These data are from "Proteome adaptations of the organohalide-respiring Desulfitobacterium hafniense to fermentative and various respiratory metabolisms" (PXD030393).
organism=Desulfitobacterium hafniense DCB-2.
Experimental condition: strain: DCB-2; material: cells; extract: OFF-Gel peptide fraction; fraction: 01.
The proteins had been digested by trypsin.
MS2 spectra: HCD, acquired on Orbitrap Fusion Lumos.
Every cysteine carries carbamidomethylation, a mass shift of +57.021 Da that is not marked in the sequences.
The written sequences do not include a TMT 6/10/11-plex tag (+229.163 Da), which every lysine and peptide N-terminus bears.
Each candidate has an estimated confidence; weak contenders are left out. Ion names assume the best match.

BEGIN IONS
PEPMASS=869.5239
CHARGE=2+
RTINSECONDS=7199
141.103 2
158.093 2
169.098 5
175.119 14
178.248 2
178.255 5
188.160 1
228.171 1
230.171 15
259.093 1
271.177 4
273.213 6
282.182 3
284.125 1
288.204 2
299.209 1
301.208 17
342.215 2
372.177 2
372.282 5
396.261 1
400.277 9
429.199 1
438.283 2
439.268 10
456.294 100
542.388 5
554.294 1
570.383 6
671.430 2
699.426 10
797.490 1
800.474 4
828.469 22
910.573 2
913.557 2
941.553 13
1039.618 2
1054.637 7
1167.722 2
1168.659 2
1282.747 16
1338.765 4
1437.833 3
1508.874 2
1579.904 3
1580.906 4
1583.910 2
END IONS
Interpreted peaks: y1 175.119 | y2 288.204 | y4 456.294 | y7 797.490 | y8 910.573 | y9 1039.618 | y10 1168.659 | y12 1338.765 | y13 1437.833 | b1 301.208 | b2 400.277 | b4 570.383 | b5 699.426 | b6 828.469 | b7 941.553 | b8 1054.637 | b9 1167.722 | b10 1282.747 | y1-NH3 158.093 | y2-NH3 271.177 | y3-NH3 342.215 | y4-H2O 438.283 | y4-NH3 439.268 | y5-NH3 554.294 | a1 273.213 | a2 372.282 | a4 542.388 | a5 671.430 | a6 800.474 | a7 913.557 | internal-PA-CO 141.103 | internal-PA 169.098 | internal-EE 259.093 | internal-PAL 282.182 | internal-DPA 284.125 | internal-IEE 372.177 | internal-GIEE 429.199 | tag ion 230.171
Top hit: AVGIEEILLDPALR, confident, 99%
Modified residues: only the fixed ones | Elemental formula: C76[13C]4H137N18[15N]O23 | Explained intensity: 93% | Organism: Desulfitobacterium hafniense | Order not fixed by the main ion series: G3-I4, P11-A12